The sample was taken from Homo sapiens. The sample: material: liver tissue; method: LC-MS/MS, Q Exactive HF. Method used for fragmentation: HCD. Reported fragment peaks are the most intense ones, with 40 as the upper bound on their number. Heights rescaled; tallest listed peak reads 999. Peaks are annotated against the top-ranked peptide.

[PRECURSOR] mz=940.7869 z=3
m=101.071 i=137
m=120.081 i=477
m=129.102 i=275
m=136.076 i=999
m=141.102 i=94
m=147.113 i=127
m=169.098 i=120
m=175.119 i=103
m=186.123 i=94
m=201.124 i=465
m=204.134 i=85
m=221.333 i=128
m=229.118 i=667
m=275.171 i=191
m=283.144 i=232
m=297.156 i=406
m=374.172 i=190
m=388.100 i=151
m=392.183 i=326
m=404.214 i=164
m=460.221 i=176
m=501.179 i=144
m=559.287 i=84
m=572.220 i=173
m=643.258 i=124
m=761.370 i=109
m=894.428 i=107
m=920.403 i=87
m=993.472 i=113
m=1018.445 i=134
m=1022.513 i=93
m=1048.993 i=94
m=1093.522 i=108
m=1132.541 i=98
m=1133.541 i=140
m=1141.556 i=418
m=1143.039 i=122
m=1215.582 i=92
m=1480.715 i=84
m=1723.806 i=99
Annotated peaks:
mz,ion
101.071,immonium Q
120.081,immonium F
129.102,y1-H2O
136.076,immonium Y
141.102,int PA-CO
147.113,y1
169.098,int PA
186.123,y2-H2O
201.124,a2
204.134,y2
229.118,b2
275.171,y3
297.156,int PAQ
374.172,b3-H2O
392.183,b3
404.214,y4
460.221,int PAQY
559.287,int PAQYV
894.428,y8
993.472,y17 2+
1022.513,y9
1048.993,y18-NH3 2+
1093.522,b18-H2O 2+
1132.541,y20-H2O 2+
1133.541,y10-H2O
1141.556,y20 2+
1480.715,y13
1723.806,y15
Call: EVYFPAQYVDQTDLEKYNNVEAGK - firm
PTMs: none
Formula: C127H186N30O43
Calculated mass: 2819.3290 Da
Precursor mass error: +3.5 ppm
Share of listed intensity explained: 80%
Protein match: Hydroxymethylglutaryl-CoA synthase, mitochondrial (HMGCS2, P54868)
Position in protein: 60-83
Observed mass: 2819.339 Da